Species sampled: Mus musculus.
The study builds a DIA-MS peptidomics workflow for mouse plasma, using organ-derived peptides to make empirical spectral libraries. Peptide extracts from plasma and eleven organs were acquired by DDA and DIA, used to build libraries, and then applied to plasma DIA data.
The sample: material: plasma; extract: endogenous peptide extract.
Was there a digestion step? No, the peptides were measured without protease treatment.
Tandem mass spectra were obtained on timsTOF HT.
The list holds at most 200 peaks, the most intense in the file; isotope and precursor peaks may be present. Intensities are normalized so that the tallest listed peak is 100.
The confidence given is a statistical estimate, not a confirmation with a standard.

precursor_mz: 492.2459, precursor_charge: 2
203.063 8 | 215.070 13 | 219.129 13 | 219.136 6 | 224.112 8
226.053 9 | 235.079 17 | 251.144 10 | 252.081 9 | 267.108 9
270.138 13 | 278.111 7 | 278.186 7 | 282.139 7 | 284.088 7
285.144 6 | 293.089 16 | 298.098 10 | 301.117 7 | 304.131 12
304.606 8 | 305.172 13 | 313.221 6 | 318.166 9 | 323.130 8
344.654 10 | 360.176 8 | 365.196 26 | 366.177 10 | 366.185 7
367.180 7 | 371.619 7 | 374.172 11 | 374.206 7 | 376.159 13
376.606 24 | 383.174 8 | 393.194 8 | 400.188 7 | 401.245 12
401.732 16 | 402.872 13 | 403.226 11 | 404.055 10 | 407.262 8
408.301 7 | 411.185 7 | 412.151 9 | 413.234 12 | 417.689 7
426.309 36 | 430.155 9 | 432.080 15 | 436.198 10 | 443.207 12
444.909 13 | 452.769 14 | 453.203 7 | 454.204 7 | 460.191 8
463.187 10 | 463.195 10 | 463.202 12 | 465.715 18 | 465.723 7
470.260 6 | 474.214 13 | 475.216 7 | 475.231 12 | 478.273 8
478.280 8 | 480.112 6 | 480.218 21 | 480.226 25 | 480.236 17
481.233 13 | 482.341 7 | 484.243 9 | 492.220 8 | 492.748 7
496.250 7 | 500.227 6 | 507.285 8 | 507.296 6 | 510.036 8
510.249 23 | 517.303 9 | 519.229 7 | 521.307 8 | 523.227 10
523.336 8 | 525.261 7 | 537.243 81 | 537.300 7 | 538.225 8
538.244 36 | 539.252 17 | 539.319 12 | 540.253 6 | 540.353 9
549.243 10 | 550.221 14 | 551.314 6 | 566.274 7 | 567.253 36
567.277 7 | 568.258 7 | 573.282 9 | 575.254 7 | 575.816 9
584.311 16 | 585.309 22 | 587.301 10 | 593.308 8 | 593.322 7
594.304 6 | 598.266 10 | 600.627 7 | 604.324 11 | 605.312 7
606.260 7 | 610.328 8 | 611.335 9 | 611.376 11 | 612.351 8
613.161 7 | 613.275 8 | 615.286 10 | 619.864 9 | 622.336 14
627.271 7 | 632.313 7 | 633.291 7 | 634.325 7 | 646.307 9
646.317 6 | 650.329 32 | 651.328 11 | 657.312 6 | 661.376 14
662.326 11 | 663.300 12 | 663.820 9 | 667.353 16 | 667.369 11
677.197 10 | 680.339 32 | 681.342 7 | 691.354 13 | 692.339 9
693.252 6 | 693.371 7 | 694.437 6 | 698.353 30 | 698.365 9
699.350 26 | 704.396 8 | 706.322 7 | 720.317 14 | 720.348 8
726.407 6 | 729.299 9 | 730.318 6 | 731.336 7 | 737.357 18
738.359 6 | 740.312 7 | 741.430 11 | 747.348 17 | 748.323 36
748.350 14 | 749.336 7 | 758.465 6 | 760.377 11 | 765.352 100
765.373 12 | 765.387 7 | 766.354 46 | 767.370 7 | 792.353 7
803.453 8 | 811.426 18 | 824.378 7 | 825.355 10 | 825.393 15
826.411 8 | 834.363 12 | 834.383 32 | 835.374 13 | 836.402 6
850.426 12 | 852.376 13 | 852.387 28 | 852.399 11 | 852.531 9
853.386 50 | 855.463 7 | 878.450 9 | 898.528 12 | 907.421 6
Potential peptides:
1. DGLNHLDSL | 99%
Molecular formula: C41H66N12O16
Theoretical neutral mass: 982.4720 Da
Precursor error: +5.4 ppm
Matched intensity: 32%
Bonds covered: 7 of 8
Annotation: y2 219.136 | y5 584.311 | y6 698.353 | y7 811.426 | b4 400.188 | b5 537.243 | b6 650.329 | b7 765.352 | b7++ 383.174 | b8 852.387 | y6-H2O 680.339 | y8-H2O 850.426 | b5-H2O 519.229 | b6-H2O 632.313 | b6-NH3 633.291 | b7-H2O 747.348 | b7-NH3 748.323 | b7-H2O++ 374.172 | b8-H2O 834.383 | b8-NH3 835.374 | b8-H2O++ 417.689 | a6 622.336 | a7 737.357 | int(LNH) 365.196 | int(HLD) 366.177 | int(LNHL) 478.280 | int(NHLD) 480.218 | b5 isotope 538.244 | b5 2nd isotope 539.252 | b5 3rd isotope 540.253 | b6 isotope 651.328 | y6-H2O isotope 681.342 | y6 isotope 699.350 | a7 isotope 738.359 | b7-H2O isotope 748.350 | b7 isotope 766.354